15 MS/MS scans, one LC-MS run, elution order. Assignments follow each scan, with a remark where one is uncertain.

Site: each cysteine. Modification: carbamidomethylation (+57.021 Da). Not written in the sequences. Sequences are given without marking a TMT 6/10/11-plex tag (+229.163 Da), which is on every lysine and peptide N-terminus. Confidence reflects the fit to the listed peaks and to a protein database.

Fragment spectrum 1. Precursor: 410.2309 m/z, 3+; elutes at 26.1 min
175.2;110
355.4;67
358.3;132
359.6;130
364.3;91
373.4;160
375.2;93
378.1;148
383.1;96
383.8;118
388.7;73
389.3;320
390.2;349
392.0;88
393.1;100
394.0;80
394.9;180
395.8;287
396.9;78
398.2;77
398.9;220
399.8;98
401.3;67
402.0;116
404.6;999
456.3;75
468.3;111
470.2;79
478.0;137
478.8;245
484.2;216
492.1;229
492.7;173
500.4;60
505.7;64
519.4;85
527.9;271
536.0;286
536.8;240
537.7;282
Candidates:
1. RVMETHAR [50%]
2. anything else [50%]
Observed mass: 1227.671 Da
Labelled peaks: 175.2 is y(1); 358.3 is a(1); 383.1 is y(3); 404.6 is parent-H2O^3; 484.2 is y(4); 527.9 is b(7)^2

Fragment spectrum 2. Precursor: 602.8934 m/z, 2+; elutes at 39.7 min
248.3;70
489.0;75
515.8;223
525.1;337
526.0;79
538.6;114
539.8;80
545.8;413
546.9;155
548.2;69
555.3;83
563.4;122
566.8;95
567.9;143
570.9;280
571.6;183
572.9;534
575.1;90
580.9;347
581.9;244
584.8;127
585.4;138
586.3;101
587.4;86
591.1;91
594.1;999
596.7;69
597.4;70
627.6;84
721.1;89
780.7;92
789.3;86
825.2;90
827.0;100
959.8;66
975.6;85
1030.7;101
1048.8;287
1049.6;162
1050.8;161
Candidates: no confident match
Observed mass: 1203.772 Da

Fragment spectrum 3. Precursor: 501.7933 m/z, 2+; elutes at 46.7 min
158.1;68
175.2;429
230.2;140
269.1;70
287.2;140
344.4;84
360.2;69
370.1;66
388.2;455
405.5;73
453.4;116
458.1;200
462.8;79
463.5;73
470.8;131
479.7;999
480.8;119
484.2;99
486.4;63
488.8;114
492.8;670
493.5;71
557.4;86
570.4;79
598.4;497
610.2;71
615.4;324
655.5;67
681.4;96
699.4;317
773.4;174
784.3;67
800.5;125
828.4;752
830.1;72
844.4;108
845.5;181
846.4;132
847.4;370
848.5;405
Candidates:
1. GTPLTER [65%]
2. anything else [35%]
Observed mass: 1001.572 Da
Labelled peaks: 158.1 is y(1)-NH3; 175.2 is y(1); 287.2 is b(1); 360.2 is a(2); 370.1 is b(2)-H2O; 388.2 is b(2); 492.8 is parent-H2O^2; 570.4 is a(4); 598.4 is b(4); 615.4 is y(5); 681.4 is b(5)-H2O; 699.4 is b(5); 800.5 is a(6); 828.4 is b(6)

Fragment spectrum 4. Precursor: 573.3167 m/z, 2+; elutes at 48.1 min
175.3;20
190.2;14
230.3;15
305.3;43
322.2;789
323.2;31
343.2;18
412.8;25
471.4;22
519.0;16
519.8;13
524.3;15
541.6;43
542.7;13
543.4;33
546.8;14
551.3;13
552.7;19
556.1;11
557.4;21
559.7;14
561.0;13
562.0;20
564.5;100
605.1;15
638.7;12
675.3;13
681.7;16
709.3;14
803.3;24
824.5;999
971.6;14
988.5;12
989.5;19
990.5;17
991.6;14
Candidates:
1. LQTHDFR [75%]
2. anything else [25%]
Observed mass: 1144.619 Da
Labelled peaks: 175.3 is y(1); 305.3 is y(2)-NH3; 322.2 is y(2); 412.8 is b(5)^2; 471.4 is b(2); 557.4 is y(4)-NH3; 564.5 is parent-H2O^2; 803.3 is y(6); 824.5 is b(5)

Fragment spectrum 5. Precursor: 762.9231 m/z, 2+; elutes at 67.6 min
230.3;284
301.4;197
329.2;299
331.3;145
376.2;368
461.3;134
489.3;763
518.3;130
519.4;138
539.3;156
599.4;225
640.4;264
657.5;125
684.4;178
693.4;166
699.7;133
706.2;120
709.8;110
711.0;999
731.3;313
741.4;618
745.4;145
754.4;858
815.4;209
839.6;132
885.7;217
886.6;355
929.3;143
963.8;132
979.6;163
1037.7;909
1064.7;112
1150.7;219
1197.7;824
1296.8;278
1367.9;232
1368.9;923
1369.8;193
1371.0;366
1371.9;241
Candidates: no reliable match
Observed mass: 1523.832 Da

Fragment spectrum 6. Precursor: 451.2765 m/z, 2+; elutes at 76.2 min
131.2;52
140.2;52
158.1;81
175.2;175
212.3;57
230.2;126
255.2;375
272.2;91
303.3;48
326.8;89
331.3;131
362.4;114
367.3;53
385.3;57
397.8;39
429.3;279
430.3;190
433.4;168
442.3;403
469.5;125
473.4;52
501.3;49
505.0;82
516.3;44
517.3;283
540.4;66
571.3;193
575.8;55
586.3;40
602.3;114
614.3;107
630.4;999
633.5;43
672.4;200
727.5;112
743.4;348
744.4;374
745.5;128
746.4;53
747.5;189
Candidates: not identified
Observed mass: 900.538 Da

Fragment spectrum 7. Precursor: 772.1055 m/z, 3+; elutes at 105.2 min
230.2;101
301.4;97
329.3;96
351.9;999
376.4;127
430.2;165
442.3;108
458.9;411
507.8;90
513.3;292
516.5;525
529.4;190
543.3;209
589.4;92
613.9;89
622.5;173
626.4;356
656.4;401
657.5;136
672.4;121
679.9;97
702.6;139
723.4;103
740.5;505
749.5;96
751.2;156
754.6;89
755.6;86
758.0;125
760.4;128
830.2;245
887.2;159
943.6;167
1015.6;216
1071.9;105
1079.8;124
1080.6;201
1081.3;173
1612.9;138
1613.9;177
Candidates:
1. AELILTSNPDDVDGIRK [99%]
Chemical formula: C95[13C]8H174N24[15N]2O33
Calculated mass: 2313.2946 Da
Intensity explained: 59%
Observed mass: 2313.295 Da
Labelled peaks: 301.4 is b(1); 351.9 is y(4)^2; 376.4 is y(1); 430.2 is b(2); 458.9 is y(6)^2; 516.5 is y(7)^2; 543.3 is b(3); 622.5 is y(9)^2; 656.4 is b(4); 657.5 is b(4) isotope; 672.4 is y(16)^3; 702.6 is y(4); 723.4 is y(11)^2; 740.5 is b(12)-H2O^2; 749.5 is b(12)^2; 830.2 is y(13)^2; 1071.9 is b(8); 1612.9 is b(13)

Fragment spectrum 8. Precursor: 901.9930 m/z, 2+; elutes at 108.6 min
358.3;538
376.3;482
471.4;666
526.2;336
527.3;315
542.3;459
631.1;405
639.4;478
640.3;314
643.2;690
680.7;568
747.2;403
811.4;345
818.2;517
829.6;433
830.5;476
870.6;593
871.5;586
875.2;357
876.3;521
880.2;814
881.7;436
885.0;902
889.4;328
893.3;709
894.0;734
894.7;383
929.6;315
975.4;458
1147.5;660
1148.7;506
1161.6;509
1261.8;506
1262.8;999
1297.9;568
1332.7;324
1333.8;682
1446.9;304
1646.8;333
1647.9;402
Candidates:
1. QLATWVQTCPTLR [90%]
Chemical formula: C77[13C]4H132N21[15N]O22S
Calculated mass: 1801.9712 Da
Intensity explained: 25%
Observed mass: 1801.971 Da
Labelled peaks: 358.3 is b(1); 471.4 is b(2); 542.3 is b(3); 643.2 is b(4); 747.2 is y(6); 829.6 is b(5); 875.2 is y(7); 893.3 is parent-H2O^2; 1261.8 is y(10); 1332.7 is y(11)

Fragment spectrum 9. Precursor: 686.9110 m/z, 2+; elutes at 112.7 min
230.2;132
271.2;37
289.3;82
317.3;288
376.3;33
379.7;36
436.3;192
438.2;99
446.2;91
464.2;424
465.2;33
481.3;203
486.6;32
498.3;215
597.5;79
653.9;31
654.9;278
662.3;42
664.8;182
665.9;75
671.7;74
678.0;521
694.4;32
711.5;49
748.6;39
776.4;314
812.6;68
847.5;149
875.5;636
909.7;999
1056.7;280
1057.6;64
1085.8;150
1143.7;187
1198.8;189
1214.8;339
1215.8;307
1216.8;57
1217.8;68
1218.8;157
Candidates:
1. SFPTNVPLLR [90%]
2. SFPTNVPLIR [5%]
I/L variants: identical fragment masses.
Chemical formula: C61[13C]4H106N15[15N]O16
Calculated mass: 1371.8077 Da
Intensity explained: 70%
Observed mass: 1371.807 Da
Labelled peaks (top candidate): 271.2 is y(2)-NH3; 289.3 is a(1); 317.3 is b(1); 436.3 is a(2); 446.2 is b(2)-H2O; 464.2 is b(2); 465.2 is b(2) isotope; 481.3 is y(4)-NH3; 498.3 is y(4); 597.5 is y(5); 662.3 is b(4); 678.0 is parent-H2O^2; 694.4 is y(6)-NH3; 711.5 is y(6); 748.6 is a(5); 776.4 is b(5); 812.6 is y(7); 847.5 is a(6); 875.5 is b(6); 909.7 is y(8); 1056.7 is y(9); 1085.8 is b(8); 1198.8 is b(9)

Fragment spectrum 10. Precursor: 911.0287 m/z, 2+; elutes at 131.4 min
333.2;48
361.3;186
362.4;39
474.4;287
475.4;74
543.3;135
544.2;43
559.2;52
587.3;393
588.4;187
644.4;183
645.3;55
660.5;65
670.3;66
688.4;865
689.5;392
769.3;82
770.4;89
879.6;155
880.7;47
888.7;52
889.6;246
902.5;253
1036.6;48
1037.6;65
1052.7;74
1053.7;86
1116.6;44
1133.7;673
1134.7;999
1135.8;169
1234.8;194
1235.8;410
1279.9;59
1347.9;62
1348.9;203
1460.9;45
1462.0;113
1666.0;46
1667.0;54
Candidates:
1. MLLTPPAVPEGLTPR [98%]
Chemical formula: C80[13C]4H142N19[15N]O22S
Calculated mass: 1820.0433 Da
Intensity explained: 55%
Observed mass: 1820.043 Da
Labelled peaks: 333.2 is a(1); 361.3 is b(1); 362.4 is b(1) isotope; 474.4 is b(2); 475.4 is b(2) isotope; 543.3 is y(5); 544.2 is y(5) isotope; 559.2 is a(3); 587.3 is b(3); 588.4 is b(3) isotope; 660.5 is a(4); 670.3 is b(4)-H2O; 688.4 is b(4); 689.5 is b(4) isotope; 769.3 is y(7); 1036.6 is y(10); 1052.7 is b(8); 1116.6 is y(11)-NH3; 1133.7 is y(11); 1234.8 is y(12); 1347.9 is y(13); 1460.9 is y(14)

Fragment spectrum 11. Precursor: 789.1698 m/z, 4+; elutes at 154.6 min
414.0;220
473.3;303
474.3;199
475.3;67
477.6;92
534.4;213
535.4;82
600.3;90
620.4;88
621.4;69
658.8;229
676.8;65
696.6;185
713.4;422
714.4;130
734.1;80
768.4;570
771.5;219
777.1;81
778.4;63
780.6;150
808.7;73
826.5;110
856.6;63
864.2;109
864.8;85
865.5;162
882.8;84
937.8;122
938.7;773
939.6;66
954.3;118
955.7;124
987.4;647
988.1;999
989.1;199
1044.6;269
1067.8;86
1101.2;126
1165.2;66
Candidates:
1. TPGDLLQLLPLCHEAGLGPEHWLMAR [90%]
Chemical formula: C139[13C]4H226N37[15N]O38S2
Calculated mass: 3152.6466 Da
Intensity explained: 39%
Observed mass: 3152.650 Da
Labelled peaks: 414.0 is b(6)^2; 473.3 is y(4)-NH3; 600.3 is b(4); 658.8 is y(17)^3; 713.4 is b(5); 714.4 is b(5) isotope; 777.1 is y(20)^3; 826.5 is b(6); 938.7 is y(16)^2; 987.4 is y(17)^2; 1067.8 is b(8)

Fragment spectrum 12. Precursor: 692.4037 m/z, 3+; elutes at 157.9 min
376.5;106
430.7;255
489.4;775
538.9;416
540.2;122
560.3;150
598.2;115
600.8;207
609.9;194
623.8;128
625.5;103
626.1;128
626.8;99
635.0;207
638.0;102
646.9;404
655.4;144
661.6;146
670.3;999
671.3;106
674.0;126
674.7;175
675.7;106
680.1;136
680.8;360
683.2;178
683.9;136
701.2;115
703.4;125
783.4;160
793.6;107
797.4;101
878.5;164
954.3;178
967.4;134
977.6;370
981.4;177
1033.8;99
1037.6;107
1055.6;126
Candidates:
1. EVTFTAVVDTLPLATIR [90%]
Chemical formula: C92[13C]4H160N21[15N]O28
Calculated mass: 2074.1877 Da
Intensity explained: 47%
Observed mass: 2074.189 Da
Labelled peaks: 489.4 is b(7)^2; 538.9 is b(8)^2; 635.0 is y(12)^2; 638.0 is b(10)-H2O^2; 646.9 is b(10)^2; 670.3 is y(6); 671.3 is y(6) isotope; 703.4 is b(11)^2; 783.4 is y(7); 878.5 is b(6); 977.6 is b(7)

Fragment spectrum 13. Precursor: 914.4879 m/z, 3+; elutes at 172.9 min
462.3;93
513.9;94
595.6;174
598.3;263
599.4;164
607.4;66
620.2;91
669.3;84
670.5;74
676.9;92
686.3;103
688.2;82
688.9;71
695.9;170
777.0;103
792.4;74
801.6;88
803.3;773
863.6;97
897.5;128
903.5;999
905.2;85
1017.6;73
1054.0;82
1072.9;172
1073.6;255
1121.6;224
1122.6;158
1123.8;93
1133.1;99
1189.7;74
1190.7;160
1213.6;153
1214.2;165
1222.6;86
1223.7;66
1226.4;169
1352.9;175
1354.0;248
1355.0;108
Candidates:
1. EDIVINLYYPYLTDMAPAIAAR [60%]
2. anything else [40%]
Observed mass: 2740.442 Da
Labelled peaks: 513.9 is b(7)^2; 598.3 is y(6); 669.3 is y(7); 686.3 is b(4); 777.0 is y(14)^2; 863.6 is b(12)^2; 897.5 is y(9)-H2O; 905.2 is b(13)-H2O^2; 1072.9 is b(16)^2; 1189.7 is b(8); 1213.6 is b(19)^2; 1352.9 is b(9)

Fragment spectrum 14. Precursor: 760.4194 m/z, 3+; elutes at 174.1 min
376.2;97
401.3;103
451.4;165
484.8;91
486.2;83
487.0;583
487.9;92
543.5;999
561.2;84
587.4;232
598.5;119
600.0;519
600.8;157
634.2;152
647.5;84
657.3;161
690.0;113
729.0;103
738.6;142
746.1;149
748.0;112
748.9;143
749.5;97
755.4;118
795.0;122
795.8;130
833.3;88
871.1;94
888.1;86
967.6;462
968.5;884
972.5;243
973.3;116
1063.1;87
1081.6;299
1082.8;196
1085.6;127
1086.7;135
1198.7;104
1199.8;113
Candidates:
1. DLEWQALLNPDPAWIIR [99%]
Chemical formula: C104[13C]4H164N25[15N]O28
Calculated mass: 2278.2313 Da
Intensity explained: 51%
Observed mass: 2278.236 Da
Labelled peaks: 401.3 is y(3); 451.4 is b(5)^2; 487.0 is b(6)^2; 543.5 is b(7)^2; 587.4 is y(4) or b(3); 600.0 is b(8)^2; 690.0 is y(12)^2; 755.4 is y(6) or b(4)-H2O; 967.6 is y(8); 972.5 is b(6); 1081.6 is y(9); 1085.6 is b(7); 1198.7 is b(8)

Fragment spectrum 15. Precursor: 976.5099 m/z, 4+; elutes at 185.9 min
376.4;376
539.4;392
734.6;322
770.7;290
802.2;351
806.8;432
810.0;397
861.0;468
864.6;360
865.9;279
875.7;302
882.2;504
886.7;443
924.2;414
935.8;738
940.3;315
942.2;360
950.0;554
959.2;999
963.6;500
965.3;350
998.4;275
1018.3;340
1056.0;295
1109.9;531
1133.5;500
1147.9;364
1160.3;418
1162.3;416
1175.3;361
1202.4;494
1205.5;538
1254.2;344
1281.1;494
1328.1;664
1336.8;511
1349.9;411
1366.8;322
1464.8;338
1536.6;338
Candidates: unknown
Observed mass: 3902.010 Da

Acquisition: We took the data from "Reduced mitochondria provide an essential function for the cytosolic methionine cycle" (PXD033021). The biological material was derived from Paratrimastix pyriformis. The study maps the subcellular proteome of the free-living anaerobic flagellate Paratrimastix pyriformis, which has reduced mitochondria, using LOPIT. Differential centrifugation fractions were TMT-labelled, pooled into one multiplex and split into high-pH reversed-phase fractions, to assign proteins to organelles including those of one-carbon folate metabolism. Recorded for this sample: material: cells; tmt channels: differential centrifugation subcellular fractions (LOPIT). Cleaved with trypsin. Which instrument and fragmentation? Orbitrap Fusion and CID. Fragment masses are of low resolution, good to about 0.5 m/z.